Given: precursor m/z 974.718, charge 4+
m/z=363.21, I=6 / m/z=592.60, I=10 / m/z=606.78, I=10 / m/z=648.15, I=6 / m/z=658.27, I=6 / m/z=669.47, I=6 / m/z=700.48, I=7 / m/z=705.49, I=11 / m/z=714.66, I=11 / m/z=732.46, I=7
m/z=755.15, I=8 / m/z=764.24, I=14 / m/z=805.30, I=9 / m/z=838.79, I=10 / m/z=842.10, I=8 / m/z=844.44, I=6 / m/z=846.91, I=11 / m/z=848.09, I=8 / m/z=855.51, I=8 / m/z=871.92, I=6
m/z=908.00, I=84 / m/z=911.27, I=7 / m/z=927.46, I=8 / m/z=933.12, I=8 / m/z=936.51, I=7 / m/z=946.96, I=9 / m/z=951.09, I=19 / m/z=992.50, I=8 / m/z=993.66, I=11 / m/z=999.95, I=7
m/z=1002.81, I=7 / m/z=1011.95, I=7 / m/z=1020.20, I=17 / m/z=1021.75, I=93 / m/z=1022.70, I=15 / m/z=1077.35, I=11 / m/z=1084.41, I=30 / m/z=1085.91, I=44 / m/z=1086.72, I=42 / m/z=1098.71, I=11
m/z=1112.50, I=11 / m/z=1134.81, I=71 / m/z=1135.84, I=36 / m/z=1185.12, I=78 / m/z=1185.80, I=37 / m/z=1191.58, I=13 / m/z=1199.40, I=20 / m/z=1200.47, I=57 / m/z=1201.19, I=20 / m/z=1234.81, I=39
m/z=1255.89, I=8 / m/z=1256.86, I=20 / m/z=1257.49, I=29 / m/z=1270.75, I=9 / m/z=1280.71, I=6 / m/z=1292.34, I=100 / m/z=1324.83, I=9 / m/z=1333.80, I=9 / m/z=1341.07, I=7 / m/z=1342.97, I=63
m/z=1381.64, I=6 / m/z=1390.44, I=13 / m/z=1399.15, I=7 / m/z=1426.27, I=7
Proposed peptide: IKNENANAATALTDVTTQFVTIFESMDNEYMKER with an M+1 precursor
Probability: 0.30
Close rivals: IKNENANAATALTDVTTQFVTIFESMDN[Deamidated]EYMKER, probability 0.20; IKN[Deamidated]ENANAATALTDVTTQFVTIFESMDNEYMKER, probability 0.10; IKNEN[Deamidated]ANAATALTDVTTQFVTIFESMDNEYMKER, probability 0.10
Neutral mass: 3894.843 Da (M+1 peak)
Peak assignments for the first candidate:
- 606.78: b12++
- 714.66: b14++
- 764.24: b15++
- 855.51: b8 or y6
- 933.12: y23+++
- 993.66: b19-H2O++
- 1002.81: b19++
- 1020.20: y16++
- 1084.41: y8
- 1098.71: b11
- 1134.81: y18++
- 1185.12: y19++
- 1234.81: y20++
- 1292.34: y21++
- 1333.80: y22-H2O++
- 1341.07: b25++
- 1342.97: y22++
- 1399.15: y23++

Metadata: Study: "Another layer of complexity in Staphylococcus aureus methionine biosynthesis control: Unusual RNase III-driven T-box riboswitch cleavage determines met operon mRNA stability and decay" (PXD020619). Species of origin: Staphylococcus aureus subsp. aureus str. Newman. Experimental condition: strain: Newman; material: cells; medium: chemically defined medium without methionine; treatment: methionine addition after methionine deprivation; dose: 10 mM methionine. Protein digestion was performed with trypsin. Fragment tolerance: 0.5 m/z.